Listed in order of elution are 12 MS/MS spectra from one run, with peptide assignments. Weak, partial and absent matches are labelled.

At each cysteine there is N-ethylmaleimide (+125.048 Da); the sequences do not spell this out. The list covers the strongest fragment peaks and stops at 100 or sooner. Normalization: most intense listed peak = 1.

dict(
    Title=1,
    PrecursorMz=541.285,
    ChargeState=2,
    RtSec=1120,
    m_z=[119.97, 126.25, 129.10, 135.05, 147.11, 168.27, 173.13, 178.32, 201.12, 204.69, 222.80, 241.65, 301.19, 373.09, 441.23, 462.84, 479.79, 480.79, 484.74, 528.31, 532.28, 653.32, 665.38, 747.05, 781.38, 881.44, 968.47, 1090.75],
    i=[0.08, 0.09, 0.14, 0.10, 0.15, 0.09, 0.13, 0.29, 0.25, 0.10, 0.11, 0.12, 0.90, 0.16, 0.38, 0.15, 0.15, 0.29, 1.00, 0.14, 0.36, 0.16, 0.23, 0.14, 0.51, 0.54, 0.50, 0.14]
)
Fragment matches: 147.11 (y1 +K); 301.19 (y3 +PG); 528.31 (y5 +VQ); 665.38 (y6 +H); 881.44 (y8 +SE); 441.23 (y8++); 968.47 (y9 +S); 484.74 (y9++); 201.12 (b2 +IS); 653.32 (b6); 781.38 (b7 +Q); 129.10 (y1-H2O); 173.13 (a2); 532.28 (parent-H2O++)
Sequence: ISSEHVQPGK
Est. probability: 0.99
Peptide ends: one end was not made by the enzyme

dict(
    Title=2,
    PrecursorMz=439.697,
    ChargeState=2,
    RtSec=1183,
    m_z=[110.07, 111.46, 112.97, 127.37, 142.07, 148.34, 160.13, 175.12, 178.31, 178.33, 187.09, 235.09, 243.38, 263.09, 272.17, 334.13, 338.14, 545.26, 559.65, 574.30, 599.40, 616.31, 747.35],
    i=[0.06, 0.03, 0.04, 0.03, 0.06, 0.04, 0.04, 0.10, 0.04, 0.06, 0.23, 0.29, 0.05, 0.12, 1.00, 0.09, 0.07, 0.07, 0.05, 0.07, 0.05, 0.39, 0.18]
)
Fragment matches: 175.12 (y1 +R); 272.17 (y2 +P); 545.26 (y5 +ASD); 616.31 (y6 +A); 747.35 (y7 +M); 263.09 (b2 +MM); 334.13 (b3 +A); 235.09 (a2)
Sequence: MMAASDPR
Est. probability: 0.99
Peptide ends: one end was not made by the enzyme

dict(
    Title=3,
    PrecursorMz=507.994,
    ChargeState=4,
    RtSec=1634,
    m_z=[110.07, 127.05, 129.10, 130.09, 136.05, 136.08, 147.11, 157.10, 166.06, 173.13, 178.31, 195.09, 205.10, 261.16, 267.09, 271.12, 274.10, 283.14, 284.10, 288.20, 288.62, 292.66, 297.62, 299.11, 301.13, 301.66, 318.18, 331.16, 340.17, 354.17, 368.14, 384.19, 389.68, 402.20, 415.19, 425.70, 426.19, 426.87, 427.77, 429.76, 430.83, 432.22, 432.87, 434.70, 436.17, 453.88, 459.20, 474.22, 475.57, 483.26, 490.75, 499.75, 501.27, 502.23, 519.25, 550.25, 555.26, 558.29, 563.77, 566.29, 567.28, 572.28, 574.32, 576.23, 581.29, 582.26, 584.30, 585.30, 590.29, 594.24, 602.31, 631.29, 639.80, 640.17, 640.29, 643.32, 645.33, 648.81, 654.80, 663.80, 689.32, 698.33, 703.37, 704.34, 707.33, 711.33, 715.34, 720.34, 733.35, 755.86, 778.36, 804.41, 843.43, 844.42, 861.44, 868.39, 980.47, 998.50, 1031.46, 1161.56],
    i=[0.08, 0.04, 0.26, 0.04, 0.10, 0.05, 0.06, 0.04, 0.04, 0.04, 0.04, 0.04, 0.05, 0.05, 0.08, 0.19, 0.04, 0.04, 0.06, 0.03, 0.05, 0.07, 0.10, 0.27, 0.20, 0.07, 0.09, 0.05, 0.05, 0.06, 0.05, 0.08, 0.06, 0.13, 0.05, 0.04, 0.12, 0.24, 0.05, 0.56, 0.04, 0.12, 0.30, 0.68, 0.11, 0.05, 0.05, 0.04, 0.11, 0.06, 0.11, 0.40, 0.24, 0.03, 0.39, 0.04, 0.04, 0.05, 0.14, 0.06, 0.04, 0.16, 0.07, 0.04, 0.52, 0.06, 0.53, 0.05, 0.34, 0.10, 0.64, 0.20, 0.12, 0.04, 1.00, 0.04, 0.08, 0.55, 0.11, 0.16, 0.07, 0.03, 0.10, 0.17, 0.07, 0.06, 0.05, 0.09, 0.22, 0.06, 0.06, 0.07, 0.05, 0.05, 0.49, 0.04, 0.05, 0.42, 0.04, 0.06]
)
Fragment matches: -
Sequence: no reliable match

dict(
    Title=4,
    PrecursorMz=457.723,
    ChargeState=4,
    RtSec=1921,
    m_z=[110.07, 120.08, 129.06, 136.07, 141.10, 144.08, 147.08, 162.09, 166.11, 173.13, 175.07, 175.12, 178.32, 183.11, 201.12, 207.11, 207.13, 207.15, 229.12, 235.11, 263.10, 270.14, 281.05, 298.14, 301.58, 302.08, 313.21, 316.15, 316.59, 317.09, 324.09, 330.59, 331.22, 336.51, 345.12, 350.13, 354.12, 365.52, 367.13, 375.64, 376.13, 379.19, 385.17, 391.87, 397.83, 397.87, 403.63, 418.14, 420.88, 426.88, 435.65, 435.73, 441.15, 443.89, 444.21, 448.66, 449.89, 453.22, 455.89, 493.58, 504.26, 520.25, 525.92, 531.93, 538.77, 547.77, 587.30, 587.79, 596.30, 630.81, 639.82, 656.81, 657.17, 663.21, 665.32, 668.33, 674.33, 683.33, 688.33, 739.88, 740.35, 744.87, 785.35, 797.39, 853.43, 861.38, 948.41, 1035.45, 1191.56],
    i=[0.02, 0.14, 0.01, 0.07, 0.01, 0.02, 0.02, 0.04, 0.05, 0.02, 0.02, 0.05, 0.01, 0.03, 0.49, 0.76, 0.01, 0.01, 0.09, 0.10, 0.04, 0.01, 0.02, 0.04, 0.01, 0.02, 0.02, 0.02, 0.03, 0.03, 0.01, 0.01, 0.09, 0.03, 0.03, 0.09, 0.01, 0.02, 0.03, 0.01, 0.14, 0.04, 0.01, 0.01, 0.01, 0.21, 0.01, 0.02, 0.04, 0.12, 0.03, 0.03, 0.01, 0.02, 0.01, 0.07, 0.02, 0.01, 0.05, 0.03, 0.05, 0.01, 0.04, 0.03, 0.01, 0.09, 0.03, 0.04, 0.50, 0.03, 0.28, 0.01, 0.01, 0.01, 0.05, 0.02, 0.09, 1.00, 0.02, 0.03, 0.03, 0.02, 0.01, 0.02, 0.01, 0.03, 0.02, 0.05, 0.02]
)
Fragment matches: 175.12 (y1 +R); 331.22 (y2 +R); 166.11 (y2++); 379.19 (y6++); 435.73 (y7++ +I); 504.26 (y8++ +H); 336.51 (y8+++); 547.77 (y9++ +S); 365.52 (y9+++); 596.30 (y10++ +P); 397.87 (y10+++); 639.82 (y11++ +S); 426.88 (y11+++); 683.33 (y12++ +S); 455.89 (y12+++); 739.88 (y13++ +L); 493.58 (y13+++); 797.39 (y14++ +D); 531.93 (y14+++); 235.11 (b2 +SF); 350.13 (b3 +D); 313.21 (y2-H2O); 853.43 (y7-NH3); 538.77 (y9-H2O++); 587.30 (y10-H2O++); 587.79 (y10-NH3++); 630.81 (y11-H2O++); 674.33 (y12-H2O++); 207.11 (a2); 453.22 (parent-H2O++++); 147.08 (int(SS-CO)); 173.13 (int(LS-CO)); 175.07 (int(SS)); 183.11 (int(LS-H2O)); 201.12 (int(LS)); 229.12 (int(DL)); 263.10 (int(FD)); 298.14 (int(DLS-H2O)); 316.15 (int(DLS)); 110.07 (imm(H)); 120.08 (imm(F))
Sequence: SFDLSSPSHISSHDRR
Est. probability: 0.99
Peptide ends: one end was not made by the enzyme

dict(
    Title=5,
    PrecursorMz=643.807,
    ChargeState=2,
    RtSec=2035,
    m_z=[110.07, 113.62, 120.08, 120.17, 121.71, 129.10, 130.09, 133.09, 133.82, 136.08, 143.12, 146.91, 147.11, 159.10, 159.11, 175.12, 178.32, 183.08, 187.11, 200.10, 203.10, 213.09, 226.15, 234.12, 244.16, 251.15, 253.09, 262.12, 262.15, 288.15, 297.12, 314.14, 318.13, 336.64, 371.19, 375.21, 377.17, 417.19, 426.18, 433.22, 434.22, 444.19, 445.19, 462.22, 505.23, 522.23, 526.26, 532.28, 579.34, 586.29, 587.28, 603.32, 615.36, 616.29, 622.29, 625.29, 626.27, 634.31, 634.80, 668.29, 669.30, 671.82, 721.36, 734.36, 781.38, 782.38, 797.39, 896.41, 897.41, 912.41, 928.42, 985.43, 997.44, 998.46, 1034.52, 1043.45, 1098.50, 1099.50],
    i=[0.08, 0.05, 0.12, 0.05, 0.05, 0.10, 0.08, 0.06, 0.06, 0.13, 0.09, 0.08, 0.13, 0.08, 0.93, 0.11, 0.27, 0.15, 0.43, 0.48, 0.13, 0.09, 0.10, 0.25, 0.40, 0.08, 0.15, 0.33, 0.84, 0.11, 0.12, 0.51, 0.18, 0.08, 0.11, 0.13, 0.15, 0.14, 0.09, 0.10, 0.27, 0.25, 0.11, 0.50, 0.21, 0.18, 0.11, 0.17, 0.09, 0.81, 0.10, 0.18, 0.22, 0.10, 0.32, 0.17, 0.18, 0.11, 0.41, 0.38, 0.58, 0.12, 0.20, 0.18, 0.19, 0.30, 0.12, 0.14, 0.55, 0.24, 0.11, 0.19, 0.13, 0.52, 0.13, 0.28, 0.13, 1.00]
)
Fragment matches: 147.11 (y1 +K); 244.16 (y2 +P); 375.21 (y3 +M); 587.28 (y5 +PD); 1034.52 (y9); 586.29 (y10++ +H); 253.09 (b2 +DH); 797.39 (b7); 912.41 (b8 +D); 1043.45 (b9 +M); 522.23 (b9++); 129.10 (y1-H2O); 130.09 (y1-NH3); 226.15 (y2-H2O); 634.80 (parent-H2O++); 110.07 (imm(H))
Sequence: DHGPRHPDMPK
Est. probability: 0.99
Peptide ends: one end was not made by the enzyme

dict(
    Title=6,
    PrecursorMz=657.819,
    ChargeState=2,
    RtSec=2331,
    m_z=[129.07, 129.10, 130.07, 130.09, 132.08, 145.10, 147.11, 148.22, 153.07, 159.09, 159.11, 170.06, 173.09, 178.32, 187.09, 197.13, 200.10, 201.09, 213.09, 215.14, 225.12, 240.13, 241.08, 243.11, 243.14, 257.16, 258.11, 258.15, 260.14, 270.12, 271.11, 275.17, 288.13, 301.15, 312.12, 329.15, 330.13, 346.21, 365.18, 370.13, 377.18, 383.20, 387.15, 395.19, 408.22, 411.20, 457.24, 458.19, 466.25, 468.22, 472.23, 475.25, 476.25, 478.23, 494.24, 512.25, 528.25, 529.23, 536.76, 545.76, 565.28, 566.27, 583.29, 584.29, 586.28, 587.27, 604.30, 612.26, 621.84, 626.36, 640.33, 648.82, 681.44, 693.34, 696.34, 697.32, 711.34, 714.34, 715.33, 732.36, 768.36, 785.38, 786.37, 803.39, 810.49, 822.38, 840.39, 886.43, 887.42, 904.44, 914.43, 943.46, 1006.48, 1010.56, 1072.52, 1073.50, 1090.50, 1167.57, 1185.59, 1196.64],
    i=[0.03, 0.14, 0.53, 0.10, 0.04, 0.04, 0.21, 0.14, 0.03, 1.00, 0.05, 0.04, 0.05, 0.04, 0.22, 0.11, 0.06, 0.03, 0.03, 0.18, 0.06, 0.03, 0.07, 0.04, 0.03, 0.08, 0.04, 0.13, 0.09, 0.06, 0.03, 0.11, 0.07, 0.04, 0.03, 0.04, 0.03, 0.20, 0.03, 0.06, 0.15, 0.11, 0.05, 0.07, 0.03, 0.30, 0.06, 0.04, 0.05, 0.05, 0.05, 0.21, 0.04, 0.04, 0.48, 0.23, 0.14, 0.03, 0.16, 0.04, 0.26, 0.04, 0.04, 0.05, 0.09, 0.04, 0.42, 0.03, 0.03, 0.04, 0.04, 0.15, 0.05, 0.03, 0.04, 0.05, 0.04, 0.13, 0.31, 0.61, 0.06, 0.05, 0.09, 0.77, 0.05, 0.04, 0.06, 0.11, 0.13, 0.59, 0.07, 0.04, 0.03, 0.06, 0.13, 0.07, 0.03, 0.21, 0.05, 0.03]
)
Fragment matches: 147.11 (y1 +K); 275.17 (y2 +Q); 346.21 (y3 +A); 475.25 (y4 +E); 604.30 (y5 +E); 732.36 (y6 +Q); 803.39 (y7 +A); 904.44 (y8 +T); 545.76 (y9++ +W); 225.12 (b2 +[-18.0106]-EL); 411.20 (b3 +W); 512.25 (b4 +T); 583.29 (b5 +A); 711.34 (b6 +Q); 840.39 (b7 +E); 129.10 (y1-H2O); 130.09 (y1-NH3); 257.16 (y2-H2O); 258.15 (y2-NH3); 457.24 (y4-H2O); 586.28 (y5-H2O); 587.27 (y5-NH3); 714.34 (y6-H2O); 715.33 (y6-NH3); 785.38 (y7-H2O); 786.37 (y7-NH3); 886.43 (y8-H2O); 887.42 (y8-NH3); 1072.52 (y9-H2O); 1073.50 (y9-NH3); 536.76 (y9-H2O++); 1185.59 (y10-H2O); 494.24 (b4-H2O); 565.28 (b5-H2O); 693.34 (b6-H2O); 822.38 (b7-H2O); 197.13 (a2); 648.82 (parent-H2O++); 145.10 (int(TA-CO)); 173.09 (int(TA)); 200.10 (int(AQ)); 201.09 (int(EA)); 258.11 (int(QE)); 260.14 (int(WT-CO)); 270.12 (int(WT-H2O)); 288.13 (int(WT)); 301.15 (int(TAQ)); 312.12 (int(EEA-H2O)); 329.15 (int(AQE)); 330.13 (int(EEA)); 387.15 (int(QEE)); 458.19 (int(AQEE)); 159.09 (imm(W))
Sequence: [-18.0106]-ELWTAQEEAQK
Est. probability: 0.75
Competing matches: another sequence or form, 0.25

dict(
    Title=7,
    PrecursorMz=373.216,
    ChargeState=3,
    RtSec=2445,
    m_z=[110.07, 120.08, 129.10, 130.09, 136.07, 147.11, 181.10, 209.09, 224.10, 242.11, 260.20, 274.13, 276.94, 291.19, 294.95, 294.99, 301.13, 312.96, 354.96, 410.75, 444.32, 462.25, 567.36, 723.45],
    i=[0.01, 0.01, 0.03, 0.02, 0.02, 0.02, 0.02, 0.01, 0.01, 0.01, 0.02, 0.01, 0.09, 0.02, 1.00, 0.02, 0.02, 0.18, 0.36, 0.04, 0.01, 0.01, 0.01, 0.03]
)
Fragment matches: 147.11 (y1 +K); 260.20 (y2 +L); 567.36 (y5 +AHV); 723.45 (y7 +GV); 410.75 (y8++ +P); 129.10 (y1-H2O); 130.09 (y1-NH3); 209.09 (b2-H2O); 110.07 (imm(H))
Sequence: EPAPGVAHVLK
Est. probability: 0.90
Peptide ends: one end was not made by the enzyme

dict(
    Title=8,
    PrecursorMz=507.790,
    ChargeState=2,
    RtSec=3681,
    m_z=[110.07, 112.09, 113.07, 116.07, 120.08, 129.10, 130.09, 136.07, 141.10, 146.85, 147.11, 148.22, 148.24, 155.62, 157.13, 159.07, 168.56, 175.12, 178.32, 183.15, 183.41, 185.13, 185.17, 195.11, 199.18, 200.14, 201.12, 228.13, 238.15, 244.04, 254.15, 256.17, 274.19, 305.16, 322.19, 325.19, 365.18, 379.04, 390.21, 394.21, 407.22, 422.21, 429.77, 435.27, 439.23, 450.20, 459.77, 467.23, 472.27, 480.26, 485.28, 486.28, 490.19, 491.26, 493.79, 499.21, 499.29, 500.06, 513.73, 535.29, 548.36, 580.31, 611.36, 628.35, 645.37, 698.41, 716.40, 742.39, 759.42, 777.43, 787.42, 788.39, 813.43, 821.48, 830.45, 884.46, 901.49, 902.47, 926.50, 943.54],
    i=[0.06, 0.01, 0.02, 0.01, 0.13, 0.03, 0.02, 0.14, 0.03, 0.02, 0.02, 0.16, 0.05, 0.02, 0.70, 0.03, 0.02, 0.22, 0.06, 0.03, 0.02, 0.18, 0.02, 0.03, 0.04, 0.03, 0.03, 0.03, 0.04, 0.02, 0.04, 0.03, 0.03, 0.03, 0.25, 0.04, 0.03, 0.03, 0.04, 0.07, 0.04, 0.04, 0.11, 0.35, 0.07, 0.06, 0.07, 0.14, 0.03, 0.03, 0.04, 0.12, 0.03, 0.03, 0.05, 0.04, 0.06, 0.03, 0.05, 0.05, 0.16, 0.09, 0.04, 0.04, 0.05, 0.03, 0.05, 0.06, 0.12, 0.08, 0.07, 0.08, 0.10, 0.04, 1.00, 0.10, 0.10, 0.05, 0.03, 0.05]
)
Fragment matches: 175.12 (y1 +R); 322.19 (y2 +F); 435.27 (y3 +L); 548.36 (y4 +L); 645.37 (y5 +N[-17.0265]); 759.42 (y6 +N); 830.45 (y7 +A); 943.54 (y8 +I); 472.27 (y8++); 185.13 (b2 +AI); 256.17 (b3 +A); 467.23 (b5 +NN[-17.0265]); 580.31 (b6 +L); 305.16 (y2-NH3); 628.35 (y5-NH3); 742.39 (y6-NH3); 813.43 (y7-NH3); 407.22 (y7-NH3++); 926.50 (y8-NH3); 238.15 (b3-H2O); 450.20 (b5-NH3); 157.13 (a2); 439.23 (a5); 499.29 (parent-NH3++); 112.09 (imm(R-NH3)); 120.08 (imm(F))
Sequence: AIANN[-17.0265]LLFR
Est. probability: 0.70
Competing matches: another sequence or form, 0.30

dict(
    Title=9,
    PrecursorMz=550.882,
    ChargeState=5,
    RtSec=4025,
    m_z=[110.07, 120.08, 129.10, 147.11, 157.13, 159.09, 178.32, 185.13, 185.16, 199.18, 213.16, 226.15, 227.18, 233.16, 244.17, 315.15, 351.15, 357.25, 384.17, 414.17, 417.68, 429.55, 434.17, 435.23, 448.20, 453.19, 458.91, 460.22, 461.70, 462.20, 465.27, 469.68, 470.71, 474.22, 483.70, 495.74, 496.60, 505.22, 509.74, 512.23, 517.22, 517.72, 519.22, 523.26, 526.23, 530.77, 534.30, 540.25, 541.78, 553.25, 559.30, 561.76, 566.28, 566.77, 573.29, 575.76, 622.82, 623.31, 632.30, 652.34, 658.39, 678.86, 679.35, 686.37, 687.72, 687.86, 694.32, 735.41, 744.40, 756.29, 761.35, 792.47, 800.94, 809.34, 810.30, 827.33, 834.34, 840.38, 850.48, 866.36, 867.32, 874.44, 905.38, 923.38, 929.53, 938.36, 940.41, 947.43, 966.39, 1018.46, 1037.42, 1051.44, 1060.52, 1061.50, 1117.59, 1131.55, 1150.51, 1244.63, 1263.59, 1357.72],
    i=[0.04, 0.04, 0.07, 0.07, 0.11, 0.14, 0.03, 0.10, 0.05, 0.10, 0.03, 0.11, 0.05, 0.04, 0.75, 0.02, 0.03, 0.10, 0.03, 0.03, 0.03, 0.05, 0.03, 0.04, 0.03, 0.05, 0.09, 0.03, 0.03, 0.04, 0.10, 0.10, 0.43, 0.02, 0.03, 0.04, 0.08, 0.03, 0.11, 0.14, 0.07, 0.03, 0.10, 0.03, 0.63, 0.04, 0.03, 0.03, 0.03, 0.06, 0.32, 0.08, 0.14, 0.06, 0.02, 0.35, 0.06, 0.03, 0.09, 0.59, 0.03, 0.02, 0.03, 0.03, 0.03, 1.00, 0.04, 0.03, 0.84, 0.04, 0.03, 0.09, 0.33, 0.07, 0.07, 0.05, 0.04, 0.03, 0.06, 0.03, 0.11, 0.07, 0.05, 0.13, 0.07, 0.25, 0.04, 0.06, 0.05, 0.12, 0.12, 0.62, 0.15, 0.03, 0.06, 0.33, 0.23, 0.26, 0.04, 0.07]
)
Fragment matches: 147.11 (y1 +K); 244.17 (y2 +P); 357.25 (y3 +I); 792.47 (y8); 929.53 (y9 +H); 465.27 (y9++); 1117.59 (y11 +GM); 559.30 (y11++); 652.34 (y12++ +W); 435.23 (y12+++); 687.86 (y13++ +A); 458.91 (y13+++); 744.40 (y14++ +I); 496.60 (y14+++); 800.94 (y15++ +L); 534.30 (y15+++); 850.48 (y16++ +V); 185.13 (b2 +IA); 694.32 (b7); 809.34 (b8 +D); 866.36 (b9 +G); 923.38 (b10 +G); 462.20 (b10++); 1051.44 (b11 +Q); 526.23 (b11++); 1150.51 (b12 +V); 575.76 (b12++); 1263.59 (b13 +L); 632.30 (b13++); 129.10 (y1-H2O); 226.15 (y2-H2O); 905.38 (b10-H2O); 453.19 (b10-H2O++); 517.22 (b11-H2O++); 517.72 (b11-NH3++); 157.13 (a2); 185.16 (int(VL-CO)); 199.18 (int(LI-CO)); 213.16 (int(VL)); 227.18 (int(LI)); 315.15 (int(AWG)); 110.07 (imm(H)); 159.09 (imm(W))
Sequence: IAEN[+0.9840]HGADGGQVLIAWGMHGGHAIIPK
Est. probability: 0.90

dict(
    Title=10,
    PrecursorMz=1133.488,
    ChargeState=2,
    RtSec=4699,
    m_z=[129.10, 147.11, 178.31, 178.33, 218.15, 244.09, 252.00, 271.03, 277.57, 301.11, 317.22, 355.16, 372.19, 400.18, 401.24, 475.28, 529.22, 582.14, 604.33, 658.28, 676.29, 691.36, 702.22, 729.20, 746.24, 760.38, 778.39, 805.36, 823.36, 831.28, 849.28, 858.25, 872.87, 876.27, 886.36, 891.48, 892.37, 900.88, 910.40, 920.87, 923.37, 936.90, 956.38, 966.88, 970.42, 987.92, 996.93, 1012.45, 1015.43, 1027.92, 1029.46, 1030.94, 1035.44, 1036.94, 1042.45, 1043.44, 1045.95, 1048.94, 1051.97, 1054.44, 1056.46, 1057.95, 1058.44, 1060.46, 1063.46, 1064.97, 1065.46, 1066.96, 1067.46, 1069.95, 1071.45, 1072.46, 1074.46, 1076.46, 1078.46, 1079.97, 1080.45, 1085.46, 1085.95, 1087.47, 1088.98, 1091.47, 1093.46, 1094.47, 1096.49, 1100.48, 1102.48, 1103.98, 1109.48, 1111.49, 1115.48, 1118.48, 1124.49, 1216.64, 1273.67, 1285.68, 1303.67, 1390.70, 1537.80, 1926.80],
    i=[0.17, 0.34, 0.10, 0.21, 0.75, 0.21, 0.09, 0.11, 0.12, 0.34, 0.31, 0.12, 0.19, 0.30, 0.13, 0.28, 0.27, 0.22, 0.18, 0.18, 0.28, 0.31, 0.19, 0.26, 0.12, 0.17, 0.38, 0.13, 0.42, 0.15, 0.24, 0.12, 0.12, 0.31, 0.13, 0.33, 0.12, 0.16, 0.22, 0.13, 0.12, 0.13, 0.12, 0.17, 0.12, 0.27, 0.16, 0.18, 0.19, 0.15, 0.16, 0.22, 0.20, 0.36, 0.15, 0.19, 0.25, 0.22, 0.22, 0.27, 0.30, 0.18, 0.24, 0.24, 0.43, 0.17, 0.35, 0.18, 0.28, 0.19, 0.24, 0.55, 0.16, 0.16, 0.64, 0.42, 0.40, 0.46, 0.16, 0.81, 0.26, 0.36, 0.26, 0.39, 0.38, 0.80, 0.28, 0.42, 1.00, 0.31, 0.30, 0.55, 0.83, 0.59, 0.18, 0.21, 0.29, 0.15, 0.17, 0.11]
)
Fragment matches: 147.11 (y1 +K); 218.15 (y2 +A); 317.22 (y3 +V); 475.28 (y5 +GT); 604.33 (y6 +E); 691.36 (y7 +S); 778.39 (y8 +S); 891.48 (y9 +L); 1216.64 (y12 +PVE); 1303.67 (y13 +S); 1390.70 (y14 +S); 244.09 (b2 +DQ); 301.11 (b3 +G); 400.18 (b4 +V); 582.14 (b5 +E[+52.9115]); 729.20 (b6 +F); 876.27 (b7 +F); 129.10 (y1-H2O); 401.24 (y4-NH3); 760.38 (y8-H2O); 1066.96 (y20-H2O++); 1067.46 (y20-NH3++); 858.25 (b7-H2O); 372.19 (a4); 1124.49 (parent-H2O++)
Sequence: DQGVEFFSSPVELSSEGTVAK with an iron(III) ion in place of three protons (+52.911 Da) (unlocalised)
Est. probability: 0.90

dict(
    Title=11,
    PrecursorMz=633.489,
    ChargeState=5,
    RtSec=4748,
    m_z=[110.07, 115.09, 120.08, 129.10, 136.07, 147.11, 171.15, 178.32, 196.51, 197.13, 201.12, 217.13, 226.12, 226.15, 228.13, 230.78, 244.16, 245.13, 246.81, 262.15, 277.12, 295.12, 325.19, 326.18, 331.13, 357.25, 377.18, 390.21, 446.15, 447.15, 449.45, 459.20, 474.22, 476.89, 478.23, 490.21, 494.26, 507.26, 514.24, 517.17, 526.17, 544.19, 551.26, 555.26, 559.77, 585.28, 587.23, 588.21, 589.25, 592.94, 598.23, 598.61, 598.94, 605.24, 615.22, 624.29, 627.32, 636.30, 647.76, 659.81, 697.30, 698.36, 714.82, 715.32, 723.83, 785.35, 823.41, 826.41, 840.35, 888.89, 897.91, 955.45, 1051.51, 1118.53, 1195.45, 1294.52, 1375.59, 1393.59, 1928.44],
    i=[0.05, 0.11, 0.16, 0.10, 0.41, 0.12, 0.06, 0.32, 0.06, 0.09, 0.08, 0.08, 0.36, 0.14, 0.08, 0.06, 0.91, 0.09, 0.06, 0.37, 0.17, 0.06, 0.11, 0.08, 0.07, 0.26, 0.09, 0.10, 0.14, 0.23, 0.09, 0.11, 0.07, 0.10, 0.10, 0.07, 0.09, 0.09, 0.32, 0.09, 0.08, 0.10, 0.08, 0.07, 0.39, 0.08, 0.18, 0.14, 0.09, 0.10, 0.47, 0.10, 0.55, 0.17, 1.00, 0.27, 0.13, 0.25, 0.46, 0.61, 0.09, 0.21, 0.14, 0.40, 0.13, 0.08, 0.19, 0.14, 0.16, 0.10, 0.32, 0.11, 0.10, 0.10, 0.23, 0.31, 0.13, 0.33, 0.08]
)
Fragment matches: 262.15 (y2 +SR); 377.18 (y3 +D); 514.24 (y4 +H); 627.32 (y5 +I); 698.36 (y6 +A); 826.41 (y7 +Q); 955.45 (y8 +E); 478.23 (y8++); 1118.53 (y9 +Y); 559.77 (y9++); 624.29 (y10++ +E); 659.81 (y11++ +A); 723.83 (y12++ +Q); 245.13 (b2 +FP); 507.26 (b4 +VY); 636.30 (b5 +E); 1195.45 (b9); 1294.52 (b10 +V); 1393.59 (b11 +V); 551.26 (y9-NH3++); 714.82 (y12-H2O++); 715.32 (y12-NH3++); 1375.59 (b11-H2O); 217.13 (a2); 325.19 (int(VPQ)); 110.07 (imm(H)); 120.08 (imm(F)); 136.07 (imm(Y))
Sequence: FPVYEYNEEVVPQVQAEYEQAIHDSR plus an aluminium ion in place of three protons (+23.958 Da), site not determined
Est. probability: 0.90

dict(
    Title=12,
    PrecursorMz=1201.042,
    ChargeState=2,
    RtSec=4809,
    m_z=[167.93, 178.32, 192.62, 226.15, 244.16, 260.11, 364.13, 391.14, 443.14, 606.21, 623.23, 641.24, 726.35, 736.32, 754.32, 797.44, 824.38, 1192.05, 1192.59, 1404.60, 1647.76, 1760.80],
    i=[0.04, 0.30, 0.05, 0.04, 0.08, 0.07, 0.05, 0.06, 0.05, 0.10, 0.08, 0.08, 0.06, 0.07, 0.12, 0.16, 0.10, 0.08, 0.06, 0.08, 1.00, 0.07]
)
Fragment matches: 244.16 (y2 +PK); 797.44 (y7); 1192.59 (y10 +TYM); 1647.76 (y14); 824.38 (y14++); 260.11 (b2 +QM); 391.14 (b3 +M); 641.24 (b5 +SY); 754.32 (b6 +I); 226.15 (y2-H2O); 623.23 (b5-H2O); 736.32 (b6-H2O)
Sequence: QMMSYIPDQDTYMPVDEIPK
Est. probability: 0.90
Peptide ends: one end was not made by the enzyme

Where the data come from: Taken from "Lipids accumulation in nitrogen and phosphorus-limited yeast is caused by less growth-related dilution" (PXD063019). Species in the dataset: Yarrowia lipolytica and Rhodotorula toruloides. Sample conditions: strain: IFO0880; material: cells; method: label-free data-dependent acquisition, Orbitrap Fusion Lumos. The sample was digested using trypsin. Tandem mass spectra were obtained by HCD.